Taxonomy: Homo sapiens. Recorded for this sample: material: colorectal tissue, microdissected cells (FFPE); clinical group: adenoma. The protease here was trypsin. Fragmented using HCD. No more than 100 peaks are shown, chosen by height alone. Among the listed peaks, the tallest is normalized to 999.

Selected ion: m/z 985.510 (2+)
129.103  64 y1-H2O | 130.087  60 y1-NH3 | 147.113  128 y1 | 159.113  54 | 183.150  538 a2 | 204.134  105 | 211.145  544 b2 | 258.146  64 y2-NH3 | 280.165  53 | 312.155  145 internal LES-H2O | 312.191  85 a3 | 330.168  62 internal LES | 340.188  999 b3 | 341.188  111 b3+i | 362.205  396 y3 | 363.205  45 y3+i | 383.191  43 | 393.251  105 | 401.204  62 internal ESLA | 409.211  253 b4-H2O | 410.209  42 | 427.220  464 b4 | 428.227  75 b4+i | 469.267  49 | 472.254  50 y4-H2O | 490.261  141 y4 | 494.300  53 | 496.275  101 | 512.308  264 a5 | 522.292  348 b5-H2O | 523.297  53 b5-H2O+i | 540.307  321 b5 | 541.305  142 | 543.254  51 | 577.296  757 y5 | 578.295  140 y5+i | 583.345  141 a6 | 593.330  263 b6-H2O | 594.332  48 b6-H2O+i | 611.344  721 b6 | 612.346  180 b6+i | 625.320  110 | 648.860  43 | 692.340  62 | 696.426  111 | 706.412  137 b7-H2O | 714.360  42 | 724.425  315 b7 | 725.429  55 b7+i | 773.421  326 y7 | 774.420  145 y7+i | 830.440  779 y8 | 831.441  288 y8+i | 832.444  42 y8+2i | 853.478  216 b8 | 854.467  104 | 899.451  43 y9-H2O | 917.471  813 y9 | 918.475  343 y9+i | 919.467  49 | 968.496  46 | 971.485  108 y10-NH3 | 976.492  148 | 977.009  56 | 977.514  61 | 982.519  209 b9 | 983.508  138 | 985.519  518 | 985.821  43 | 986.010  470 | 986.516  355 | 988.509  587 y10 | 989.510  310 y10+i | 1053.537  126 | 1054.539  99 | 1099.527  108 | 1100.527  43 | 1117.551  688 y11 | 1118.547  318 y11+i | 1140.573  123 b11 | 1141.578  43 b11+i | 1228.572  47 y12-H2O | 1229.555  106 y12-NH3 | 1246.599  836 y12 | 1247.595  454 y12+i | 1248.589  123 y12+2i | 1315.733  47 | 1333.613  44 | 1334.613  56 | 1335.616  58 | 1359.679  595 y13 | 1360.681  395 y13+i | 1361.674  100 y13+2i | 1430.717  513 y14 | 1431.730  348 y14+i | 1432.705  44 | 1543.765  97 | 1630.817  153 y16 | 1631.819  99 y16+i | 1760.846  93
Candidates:
* PLESLALEEASGPVSQSQK, 0.99
PTMs: none
Theoretical neutral mass: 1969.0004 Da
Share of listed intensity explained: 81%
Bonds covered: 15 of 18
Organism: Homo sapiens
Measured neutral mass: 1969.005 Da